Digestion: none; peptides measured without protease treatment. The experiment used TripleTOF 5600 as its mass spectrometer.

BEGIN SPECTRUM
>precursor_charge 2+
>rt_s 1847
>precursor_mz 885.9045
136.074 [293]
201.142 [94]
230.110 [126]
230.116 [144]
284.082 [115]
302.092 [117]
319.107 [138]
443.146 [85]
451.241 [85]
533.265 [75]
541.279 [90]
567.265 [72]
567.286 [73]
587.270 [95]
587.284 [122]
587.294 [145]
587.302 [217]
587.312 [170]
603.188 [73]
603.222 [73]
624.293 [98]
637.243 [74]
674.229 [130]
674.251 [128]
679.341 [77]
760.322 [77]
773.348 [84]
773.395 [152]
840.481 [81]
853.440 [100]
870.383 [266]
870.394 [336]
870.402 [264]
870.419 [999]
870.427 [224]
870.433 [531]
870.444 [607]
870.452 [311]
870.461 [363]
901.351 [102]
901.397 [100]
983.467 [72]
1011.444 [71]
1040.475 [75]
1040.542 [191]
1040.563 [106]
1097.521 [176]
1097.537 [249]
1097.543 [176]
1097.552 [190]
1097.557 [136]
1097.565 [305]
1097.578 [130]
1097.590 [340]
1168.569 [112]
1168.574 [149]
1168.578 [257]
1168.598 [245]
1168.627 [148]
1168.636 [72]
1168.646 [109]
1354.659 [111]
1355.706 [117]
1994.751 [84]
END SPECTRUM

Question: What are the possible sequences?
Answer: DGEDWAGGLPWGGRSPGG (99%)

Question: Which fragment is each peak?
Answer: {"y3": 230.116, "y7": 587.294, "y8": 773.348, "y9": 870.419, "y10": 983.467, "y11": 1040.542, "y12": 1097.552, "y13": 1168.578, "y14": 1354.659, "b3": 302.092, "b5": 603.188, "b6": 674.251, "b9": 901.351, "b3-H2O": 284.082}

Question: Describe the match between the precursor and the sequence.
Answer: Theoretical m/z = 885.8952, thus error = +10.5 ppm.

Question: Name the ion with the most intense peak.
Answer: mz=870.419; ion=y9; description=the last 9 residues (PWGGRSPGG), charge 1+

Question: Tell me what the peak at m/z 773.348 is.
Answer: Peak m/z 773.348 -> y8: the last 8 residues (WGGRSPGG), charge 1+.

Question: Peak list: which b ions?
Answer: b3, b5, b6 and b9.